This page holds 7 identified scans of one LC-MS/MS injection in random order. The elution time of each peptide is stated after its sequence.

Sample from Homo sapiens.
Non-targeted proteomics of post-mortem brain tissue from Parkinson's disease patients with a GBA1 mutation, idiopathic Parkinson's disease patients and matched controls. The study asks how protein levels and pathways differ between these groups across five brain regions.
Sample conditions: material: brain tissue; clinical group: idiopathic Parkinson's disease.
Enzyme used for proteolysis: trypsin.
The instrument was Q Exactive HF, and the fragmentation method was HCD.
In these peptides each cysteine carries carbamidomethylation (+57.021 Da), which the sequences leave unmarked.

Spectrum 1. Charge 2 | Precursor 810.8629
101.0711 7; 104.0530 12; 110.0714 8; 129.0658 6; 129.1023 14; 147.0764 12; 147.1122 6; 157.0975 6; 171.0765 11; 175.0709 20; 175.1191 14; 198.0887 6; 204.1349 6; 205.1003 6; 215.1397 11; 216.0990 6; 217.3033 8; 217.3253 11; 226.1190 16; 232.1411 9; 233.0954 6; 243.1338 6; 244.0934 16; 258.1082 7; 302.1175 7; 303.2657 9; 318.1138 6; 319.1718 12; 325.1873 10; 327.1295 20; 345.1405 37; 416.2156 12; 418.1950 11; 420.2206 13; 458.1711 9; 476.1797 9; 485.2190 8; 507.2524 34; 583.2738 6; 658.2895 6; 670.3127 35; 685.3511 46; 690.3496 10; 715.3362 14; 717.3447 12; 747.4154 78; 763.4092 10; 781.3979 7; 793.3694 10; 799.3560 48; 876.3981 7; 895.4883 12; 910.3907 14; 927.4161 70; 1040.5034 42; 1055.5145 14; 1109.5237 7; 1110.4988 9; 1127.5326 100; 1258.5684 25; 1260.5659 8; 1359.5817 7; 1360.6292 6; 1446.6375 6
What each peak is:
175.1191 y1
232.1411 y2
319.1718 y3
420.2206 y4
507.2524 y5
670.3127 y6
799.3560 y7
927.4161 y8
1040.5034 y9
1127.5326 y10
1258.5684 y11
1446.6375 y13
175.0709 b2
910.3907 y8-NH3
1109.5237 y10-H2O
1110.4988 y10-NH3
244.0934 b3-H2O
345.1405 b4-H2O
476.1797 b5-H2O
147.0764 a2
205.1003 internal-TM-CO
233.0954 internal-TM
258.1082 internal-QE
101.0711 imm Q
104.0530 imm M
Sequence: SSSTMSLQEYSTSGR
Assignment confidence: very strong
Runners-up: none found
Eluted at 73.5 min

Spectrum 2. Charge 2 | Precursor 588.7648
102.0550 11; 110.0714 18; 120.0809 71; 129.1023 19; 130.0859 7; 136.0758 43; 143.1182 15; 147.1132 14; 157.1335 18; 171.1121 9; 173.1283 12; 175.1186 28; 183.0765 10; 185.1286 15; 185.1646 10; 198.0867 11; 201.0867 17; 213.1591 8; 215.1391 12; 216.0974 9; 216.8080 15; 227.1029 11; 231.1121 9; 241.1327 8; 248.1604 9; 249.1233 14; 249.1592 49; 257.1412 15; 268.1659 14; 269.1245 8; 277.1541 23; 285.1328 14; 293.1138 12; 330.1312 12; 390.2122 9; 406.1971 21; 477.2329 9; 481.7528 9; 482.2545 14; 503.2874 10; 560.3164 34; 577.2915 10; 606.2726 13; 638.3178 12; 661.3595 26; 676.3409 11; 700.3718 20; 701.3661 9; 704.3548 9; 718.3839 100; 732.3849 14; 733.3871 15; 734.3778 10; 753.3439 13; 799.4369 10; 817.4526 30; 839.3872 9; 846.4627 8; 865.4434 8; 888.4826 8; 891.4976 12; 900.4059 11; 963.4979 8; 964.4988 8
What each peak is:
147.1132 y1
248.1604 y2
606.2726 y5
753.3439 y6
900.4059 y7
129.1023 y1-H2O
130.0859 y1-NH3
102.0550 a1
249.1233 a2
120.0809 imm F
Sequence: EFFFNEDTK
Assignment confidence: very strong
Runners-up: none found
Eluted at 109.7 min

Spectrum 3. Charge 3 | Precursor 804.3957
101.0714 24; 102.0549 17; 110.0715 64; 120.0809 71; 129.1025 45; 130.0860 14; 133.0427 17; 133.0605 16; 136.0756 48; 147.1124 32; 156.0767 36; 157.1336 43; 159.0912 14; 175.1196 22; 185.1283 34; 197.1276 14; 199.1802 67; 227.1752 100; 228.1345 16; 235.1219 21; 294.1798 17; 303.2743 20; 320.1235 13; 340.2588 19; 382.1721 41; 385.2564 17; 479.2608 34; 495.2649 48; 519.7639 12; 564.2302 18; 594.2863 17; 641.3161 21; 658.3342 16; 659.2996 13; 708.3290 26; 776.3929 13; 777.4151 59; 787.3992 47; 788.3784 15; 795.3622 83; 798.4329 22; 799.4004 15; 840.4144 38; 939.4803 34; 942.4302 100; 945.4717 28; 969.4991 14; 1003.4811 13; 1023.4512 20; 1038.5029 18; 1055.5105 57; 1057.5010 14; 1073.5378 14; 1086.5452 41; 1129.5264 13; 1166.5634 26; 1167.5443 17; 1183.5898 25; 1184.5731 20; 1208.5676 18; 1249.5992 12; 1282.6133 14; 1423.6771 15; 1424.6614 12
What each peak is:
147.1124 y1
294.1798 y2
479.2608 y4
594.2863 y5
708.3290 y6
795.3622 y7
942.4302 y8
1055.5105 y9
227.1752 b2
340.2588 b3
969.4991 b9
1129.5264 b10
129.1025 y1-H2O
130.0860 y1-NH3
1424.6614 y12-H2O
199.1802 a2
101.0714 imm Q
120.0809 imm F
133.0427 imm C(cam)
Sequence: ILIADSNNQCVQIFSNDGQFK
Assignment confidence: very strong
Runners-up: none found
Eluted at 141.9 min

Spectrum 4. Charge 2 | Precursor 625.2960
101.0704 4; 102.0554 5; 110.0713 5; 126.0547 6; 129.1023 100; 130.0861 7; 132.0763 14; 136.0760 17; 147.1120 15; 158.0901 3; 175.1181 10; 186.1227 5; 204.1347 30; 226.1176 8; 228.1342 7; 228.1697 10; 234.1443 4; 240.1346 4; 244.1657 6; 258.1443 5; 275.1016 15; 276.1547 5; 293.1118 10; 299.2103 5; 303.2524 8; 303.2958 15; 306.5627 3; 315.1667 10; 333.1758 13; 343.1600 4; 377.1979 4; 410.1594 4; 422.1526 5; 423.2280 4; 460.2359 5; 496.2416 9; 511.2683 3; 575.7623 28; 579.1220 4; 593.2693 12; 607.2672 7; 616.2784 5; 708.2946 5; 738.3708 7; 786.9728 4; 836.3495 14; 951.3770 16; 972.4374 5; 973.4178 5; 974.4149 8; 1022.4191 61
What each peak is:
175.1181 y1
377.1979 y3
593.2693 y5
708.2946 y6
836.3495 y7
951.3770 y8
1022.4191 y9
575.7623 y10 2+
228.1697 b2
299.2103 b3
158.0901 y1-NH3
616.2784 precursor-H2O 2+
315.1667 internal-KAD
101.0704 imm Q
102.0554 imm E
Sequence: VKADQDSEAMR
Assignment confidence: very strong
Runners-up: none found
Eluted at 20.7 min

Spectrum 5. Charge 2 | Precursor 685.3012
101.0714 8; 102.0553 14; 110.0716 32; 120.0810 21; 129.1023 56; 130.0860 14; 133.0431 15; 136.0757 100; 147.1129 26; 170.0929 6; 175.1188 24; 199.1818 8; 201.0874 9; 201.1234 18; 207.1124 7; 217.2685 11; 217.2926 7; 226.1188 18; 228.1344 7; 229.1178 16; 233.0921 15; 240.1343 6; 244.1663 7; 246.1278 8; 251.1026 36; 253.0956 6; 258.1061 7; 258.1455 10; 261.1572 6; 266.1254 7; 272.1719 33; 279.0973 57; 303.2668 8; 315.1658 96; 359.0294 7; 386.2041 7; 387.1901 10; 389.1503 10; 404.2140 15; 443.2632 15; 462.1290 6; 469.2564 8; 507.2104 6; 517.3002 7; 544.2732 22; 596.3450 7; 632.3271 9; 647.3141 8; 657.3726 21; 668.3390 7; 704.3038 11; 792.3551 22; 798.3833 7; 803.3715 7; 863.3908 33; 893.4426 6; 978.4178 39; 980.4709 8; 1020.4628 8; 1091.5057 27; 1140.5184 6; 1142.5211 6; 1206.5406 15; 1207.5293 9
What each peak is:
147.1129 y1
404.2140 y3
517.3002 y4
632.3271 y5
792.3551 y6
863.3908 y7
978.4178 y8
1091.5057 y9
1206.5406 y10
279.0973 b2
507.2104 b4
129.1023 y1-H2O
130.0860 y1-NH3
258.1455 y2-H2O
386.2041 y3-H2O
387.1901 y3-NH3
251.1026 a2
389.1503 internal-CDI
462.1290 internal-DACD
101.0714 imm Q
102.0553 imm E
133.0431 imm C(cam)
136.0757 imm Y
Sequence: YDLDACDIQEK
Assignment confidence: very strong
Runners-up: none found
Eluted at 79.1 min

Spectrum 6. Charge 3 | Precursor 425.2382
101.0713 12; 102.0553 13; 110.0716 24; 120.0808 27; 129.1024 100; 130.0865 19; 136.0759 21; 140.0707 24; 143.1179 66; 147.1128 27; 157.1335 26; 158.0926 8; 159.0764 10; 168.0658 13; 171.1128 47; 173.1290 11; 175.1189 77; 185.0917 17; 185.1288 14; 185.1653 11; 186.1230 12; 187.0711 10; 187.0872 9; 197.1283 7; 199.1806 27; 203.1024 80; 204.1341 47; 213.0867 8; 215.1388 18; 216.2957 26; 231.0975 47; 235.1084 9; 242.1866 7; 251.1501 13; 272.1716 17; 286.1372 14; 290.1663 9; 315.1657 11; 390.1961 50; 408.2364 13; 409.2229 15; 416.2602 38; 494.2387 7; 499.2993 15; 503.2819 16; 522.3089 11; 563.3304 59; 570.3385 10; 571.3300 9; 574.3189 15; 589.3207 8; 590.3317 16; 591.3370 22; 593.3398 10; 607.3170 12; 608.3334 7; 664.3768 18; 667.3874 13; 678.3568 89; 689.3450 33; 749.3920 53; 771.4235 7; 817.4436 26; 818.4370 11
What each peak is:
147.1128 y1
204.1341 y2
390.1961 y4
503.2819 y5
574.3189 y6
689.3450 y7
817.4436 y8
409.2229 y8 2+
522.3089 y10 2+
231.0975 b2
771.4235 b7
129.1024 y1-H2O
130.0865 y1-NH3
186.1230 y2-H2O
315.1657 y3-H2O
187.0872 y4-NH3 2+
213.0867 b2-H2O
203.1024 a2
102.0553 imm E
Sequence: TELLKDAIGEGK
Assignment confidence: very strong
Runners-up: none found
Eluted at 78.5 min

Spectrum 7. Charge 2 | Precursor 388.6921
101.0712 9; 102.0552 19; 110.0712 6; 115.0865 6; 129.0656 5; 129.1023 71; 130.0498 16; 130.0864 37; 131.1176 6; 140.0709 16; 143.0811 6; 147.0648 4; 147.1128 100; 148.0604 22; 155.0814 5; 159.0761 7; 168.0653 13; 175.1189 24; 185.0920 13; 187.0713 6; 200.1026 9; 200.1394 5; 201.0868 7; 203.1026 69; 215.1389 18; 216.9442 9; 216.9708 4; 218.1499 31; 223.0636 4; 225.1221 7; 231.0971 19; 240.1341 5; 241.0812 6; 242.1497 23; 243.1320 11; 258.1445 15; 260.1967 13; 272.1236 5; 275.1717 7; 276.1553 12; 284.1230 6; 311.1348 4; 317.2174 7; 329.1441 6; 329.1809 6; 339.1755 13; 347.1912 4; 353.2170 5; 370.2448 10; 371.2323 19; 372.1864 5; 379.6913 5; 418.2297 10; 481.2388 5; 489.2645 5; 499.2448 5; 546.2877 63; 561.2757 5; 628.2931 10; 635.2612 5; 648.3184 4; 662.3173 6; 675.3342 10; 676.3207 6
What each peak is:
147.1128 y1
218.1499 y2
347.1912 y3
418.2297 y4
489.2645 y5
546.2877 y6
675.3342 y7
231.0971 b2
129.1023 y1-H2O
130.0864 y1-NH3
200.1394 y2-H2O
329.1809 y3-H2O
203.1026 a2
379.6913 precursor-H2O 2+
101.0712 internal-GA-CO
115.0865 internal-AA-CO
129.0656 internal-GA
143.0811 internal-AA
159.0761 internal-EG-CO
187.0713 internal-EG
200.1026 internal-GAA
201.0868 internal-AE
272.1236 internal-AAE
329.1441 internal-EGAA
102.0552 imm E
Sequence: TEGAAEAK
Assignment confidence: very strong
Runners-up: none found
Eluted at 13.5 min